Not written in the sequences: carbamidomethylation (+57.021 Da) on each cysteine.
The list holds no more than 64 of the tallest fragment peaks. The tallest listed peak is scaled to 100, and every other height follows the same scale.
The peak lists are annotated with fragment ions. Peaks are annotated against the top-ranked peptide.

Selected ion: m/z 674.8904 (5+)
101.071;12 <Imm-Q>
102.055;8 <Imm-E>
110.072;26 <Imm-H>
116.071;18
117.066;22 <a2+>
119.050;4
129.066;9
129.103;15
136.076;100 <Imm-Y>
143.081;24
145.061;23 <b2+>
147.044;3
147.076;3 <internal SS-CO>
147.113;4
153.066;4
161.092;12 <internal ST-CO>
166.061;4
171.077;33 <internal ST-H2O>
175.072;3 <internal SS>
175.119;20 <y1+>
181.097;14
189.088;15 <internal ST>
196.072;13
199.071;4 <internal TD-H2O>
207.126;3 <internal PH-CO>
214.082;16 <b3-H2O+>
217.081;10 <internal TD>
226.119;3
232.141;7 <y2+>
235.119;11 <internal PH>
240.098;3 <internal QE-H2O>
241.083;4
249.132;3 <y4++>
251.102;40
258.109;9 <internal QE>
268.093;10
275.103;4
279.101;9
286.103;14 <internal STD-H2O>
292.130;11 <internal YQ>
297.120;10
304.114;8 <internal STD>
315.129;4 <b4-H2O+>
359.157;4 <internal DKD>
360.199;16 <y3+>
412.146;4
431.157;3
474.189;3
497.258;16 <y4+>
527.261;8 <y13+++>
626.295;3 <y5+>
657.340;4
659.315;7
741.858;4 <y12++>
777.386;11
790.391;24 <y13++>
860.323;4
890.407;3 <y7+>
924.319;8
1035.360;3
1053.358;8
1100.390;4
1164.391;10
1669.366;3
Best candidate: GSSTDYQESM(ox)DTDKDDPHGRLEYTEHQGR
Confidence in the match: 0.90
Modified residues: oxidation on M10
Elemental formula: C136H204N42O57S
Mass error: +2.4 ppm
Intensity explained: 63%
Bonds covered: 9 of 28
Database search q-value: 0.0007
Protein match: Basic helix-loop-helix ARNT-like protein 1 (BMAL1, O00327)
Location: 41-69
Neutral mass: 3369.416 Da

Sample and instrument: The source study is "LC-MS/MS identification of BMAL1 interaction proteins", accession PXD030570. Taxon: Homo sapiens. The sample was digested using trypsin. Peptides were fragmented with HCD and the spectra were recorded on Q Exactive.